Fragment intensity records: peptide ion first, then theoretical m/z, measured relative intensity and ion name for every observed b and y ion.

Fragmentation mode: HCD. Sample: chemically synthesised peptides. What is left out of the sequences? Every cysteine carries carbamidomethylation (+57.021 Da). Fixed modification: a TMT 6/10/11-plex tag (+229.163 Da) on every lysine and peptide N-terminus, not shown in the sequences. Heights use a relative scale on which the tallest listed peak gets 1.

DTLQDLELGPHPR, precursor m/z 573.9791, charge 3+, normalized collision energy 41
175.1190=0.110 y1, 205.1190=0.040 y3^2, 253.6453=0.070 y4^2, 272.1717=0.350 y2, 282.1561=0.080 y5^2, 338.6981=0.030 y6^2, 345.1971=0.140 b1, 409.2306=0.080 y3,
446.2448=0.500 b2, 506.2834=0.250 y4, 559.3289=0.500 b3, 563.3049=0.500 y5, 676.3889=0.400 y6, 687.3875=0.160 b4, 802.4144=1.000 b5, 805.4315=0.240 y7,
915.4985=0.100 b6, 918.5156=0.060 y8, 1033.5425=0.060 y9, 1044.5410=0.120 b7

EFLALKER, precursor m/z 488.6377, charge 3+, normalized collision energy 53
175.1190=0.850 y1, 304.1616=0.080 y2, 331.2133=0.470 y3^2, 359.2128=1.000 b1, 506.2812=0.650 b2, 619.3653=0.320 b3, 645.3971=0.010 b7^2, 661.4194=0.010 y3,
690.4024=0.170 b4, 774.5035=0.010 y4, 803.4865=0.030 b5, 845.5406=0.030 y5, 958.6247=0.010 y6

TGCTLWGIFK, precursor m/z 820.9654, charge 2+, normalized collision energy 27
331.2179=0.340 b1, 376.2757=0.870 y1, 388.2393=0.120 b2, 523.3442=0.780 y2, 548.2700=0.210 b3, 636.4282=0.210 y3, 649.3177=0.300 b4, 693.4497=1.000 y4,
762.4017=0.810 b5, 879.5290=0.640 y5, 948.4811=0.420 b6, 992.6130=0.140 y6, 1005.5025=0.190 b7, 1093.6608=0.130 y7, 1118.5865=0.300 b8, 1265.6550=0.120 b9,
1310.7129=0.110 y9

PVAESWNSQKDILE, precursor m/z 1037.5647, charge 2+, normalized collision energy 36
261.1445=0.061 y2, 327.2230=0.091 b1, 426.2914=1.000 b2, 497.3285=0.606 b3, 626.3711=0.788 b4, 713.4031=0.394 b5, 793.4406=0.121 b10^2, 846.5134=0.242 y5,
850.9540=0.667 b11^2, 899.4824=0.151 b6, 907.4961=0.151 b12^2, 974.5720=0.121 y6, 1013.5254=0.121 b7, 1061.6040=0.121 y7, 1100.5574=0.061 b8, 1175.6470=0.091 y8,
1228.6160=0.091 b9, 1448.7583=0.061 y10

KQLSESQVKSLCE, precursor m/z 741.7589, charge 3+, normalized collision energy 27
148.0604=0.055 y1, 294.2177=0.091 b1^2, 308.0911=0.582 y2, 358.2470=0.236 b2^2, 414.7890=0.418 b3^2, 421.1751=0.055 y3, 458.3050=0.345 b4^2, 508.2072=0.055 y4,
522.8263=0.837 b5^2, 566.3423=0.345 b6^2, 587.4281=0.127 b1, 590.3157=0.091 y8^2, 630.3716=1.000 b7^2, 679.9058=0.673 b8^2, 715.4867=0.073 b2, 858.5348=0.382 b9^2,
865.4651=0.491 y5, 902.0508=0.182 b10^2, 958.5928=0.437 b11^2, 964.5335=0.255 y6, 1044.6454=0.073 b5, 1092.5920=0.127 y7, 1179.6241=0.200 y8, 1395.6987=0.127 y10

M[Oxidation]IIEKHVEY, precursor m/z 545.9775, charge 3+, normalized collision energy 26
182.0812=0.030 y1, 311.1237=0.061 y2, 377.2056=0.015 b1, 410.1922=0.045 y3, 452.7581=0.091 y5^2, 490.2897=0.045 b2, 517.2794=0.030 y6^2, 545.3408=0.712 b5^2,
547.2511=0.091 y4, 603.3737=0.030 b3, 613.8702=1.000 b6^2, 663.4044=0.394 b7^2, 727.9257=0.045 b8^2, 732.4163=0.076 b4, 1033.5516=0.015 y6

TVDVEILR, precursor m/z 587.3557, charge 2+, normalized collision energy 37
175.1190=0.810 y1, 288.2030=0.050 y2, 331.2179=0.130 b1, 401.2871=0.200 y3, 430.2863=0.050 b2, 530.3297=0.050 y4, 545.3132=0.600 b3, 629.3981=0.590 y5,
644.3817=0.310 b4, 744.4250=0.150 y6, 773.4243=1.000 b5, 843.4935=0.180 y7, 886.5083=0.430 b6, 999.5924=0.250 b7

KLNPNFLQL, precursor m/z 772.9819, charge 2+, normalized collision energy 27
260.1605=0.075 y2, 373.2445=0.030 y3, 513.3290=0.090 b5^2, 586.8632=0.418 b6^2, 643.4053=0.702 b7^2, 700.5121=0.030 b2, 707.4346=1.000 b8^2, 731.4086=0.075 y6,
814.5551=0.134 b3, 1025.6508=0.030 b5, 1172.7192=0.060 b6, 1285.8032=0.090 b7

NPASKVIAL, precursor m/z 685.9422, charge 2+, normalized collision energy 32
316.2231=0.110 y3, 344.2131=0.850 b1, 441.2659=0.020 b2, 478.8001=0.190 b5^2, 512.3030=0.050 b3, 514.3393=0.140 y8^2, 528.3343=0.620 b6^2, 584.8763=1.000 b7^2,
599.3350=0.050 b4, 620.3949=0.670 b8^2, 772.5494=0.040 y5, 859.5814=0.070 y6, 1027.6713=0.430 y8